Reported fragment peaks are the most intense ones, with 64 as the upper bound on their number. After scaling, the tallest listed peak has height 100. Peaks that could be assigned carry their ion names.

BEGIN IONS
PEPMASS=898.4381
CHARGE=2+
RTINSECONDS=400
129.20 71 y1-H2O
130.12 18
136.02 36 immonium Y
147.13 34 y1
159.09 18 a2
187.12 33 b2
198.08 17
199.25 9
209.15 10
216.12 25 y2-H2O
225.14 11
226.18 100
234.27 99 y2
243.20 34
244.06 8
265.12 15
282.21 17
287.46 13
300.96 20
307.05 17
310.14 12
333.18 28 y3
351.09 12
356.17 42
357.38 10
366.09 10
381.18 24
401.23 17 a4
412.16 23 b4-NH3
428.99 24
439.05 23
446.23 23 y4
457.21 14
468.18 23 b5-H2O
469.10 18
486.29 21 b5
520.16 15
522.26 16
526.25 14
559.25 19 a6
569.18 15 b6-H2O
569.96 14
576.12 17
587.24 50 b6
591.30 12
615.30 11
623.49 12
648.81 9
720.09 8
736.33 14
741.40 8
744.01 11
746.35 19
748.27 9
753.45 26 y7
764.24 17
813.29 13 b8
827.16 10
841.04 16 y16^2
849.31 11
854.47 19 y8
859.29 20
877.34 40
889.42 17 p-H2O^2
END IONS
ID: DANKGTPEETGSYLVSK
Posterior probability: 99%
PTMs: none; Formula: C76H122N20O30; Calculated mass: 1794.8636 Da; Precursor error: -1.1 ppm; Matched intensity: 45%; Cleavages seen: 11 of 16; Neutral mass: 1794.862 Da; Residues the ladder does not order: N3-G5, P7-E8, G11-Y13

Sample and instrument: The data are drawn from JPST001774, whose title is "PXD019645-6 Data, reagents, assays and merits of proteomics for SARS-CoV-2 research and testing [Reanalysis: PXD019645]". The data also support Vero E6 genome annotation and spectral libraries for DIA and PRM assays of viral proteins. Digestion was done with trypsin. Acquisition was done on Orbitrap Fusion Lumos. Fragment masses are of low resolution, good to about 0.5 m/z.